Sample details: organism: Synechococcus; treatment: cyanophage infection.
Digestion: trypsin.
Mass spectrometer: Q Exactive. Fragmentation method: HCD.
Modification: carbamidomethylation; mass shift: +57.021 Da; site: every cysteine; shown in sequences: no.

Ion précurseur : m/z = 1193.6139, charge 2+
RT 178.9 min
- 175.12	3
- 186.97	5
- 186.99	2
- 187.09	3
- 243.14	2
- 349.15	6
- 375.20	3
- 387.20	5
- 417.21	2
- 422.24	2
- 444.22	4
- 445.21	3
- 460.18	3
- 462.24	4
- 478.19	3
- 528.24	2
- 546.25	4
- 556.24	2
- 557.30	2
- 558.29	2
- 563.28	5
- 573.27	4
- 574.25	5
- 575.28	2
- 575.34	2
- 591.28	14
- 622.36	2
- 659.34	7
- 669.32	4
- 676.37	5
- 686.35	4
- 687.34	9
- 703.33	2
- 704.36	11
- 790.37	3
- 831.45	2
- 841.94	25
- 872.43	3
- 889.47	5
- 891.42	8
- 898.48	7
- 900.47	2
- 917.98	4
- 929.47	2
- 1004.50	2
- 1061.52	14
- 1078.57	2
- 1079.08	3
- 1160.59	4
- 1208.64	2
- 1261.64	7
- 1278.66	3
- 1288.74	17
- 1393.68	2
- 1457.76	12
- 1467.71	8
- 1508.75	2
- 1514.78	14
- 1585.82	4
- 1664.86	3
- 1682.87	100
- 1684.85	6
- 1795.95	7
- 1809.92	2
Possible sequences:
- LESNFLPAGPVTVGITSGASTPDR: high, 99%
Calculated mass: 2385.2176 Da; Backbone bonds with an ion: 14 of 23; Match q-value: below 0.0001; Precursor neutral mass: 2385.213 Da; Stretches of unproven order: L1-F5, P10-V11, G18-A19, S20-T21, P22-R24
Labelled peaks:
1682.87 y18
841.94 y18++
591.28 b5
1061.52 y11
1514.78 y16
1457.76 y15
704.36 b6
687.34 b6-NH3
891.42 y9
898.48 y19++
1261.64 y13
1795.95 y19
349.15 int(SNF)
574.25 b5-NH3
676.37 a6
889.47 y19-H2O++
563.28 a5
387.20 y3
462.24 int(SNFL)
573.27 b5-H2O
1585.82 y17
1160.59 y12
686.35 b6-H2O
790.37 y8
375.20 int(NFL)
478.19 int(ESNF)
1664.86 y18-H2O
929.47 b9
422.24 int(PAGPV)
1004.50 y10
703.33 y7
575.28 y5
1208.64 b12-H2O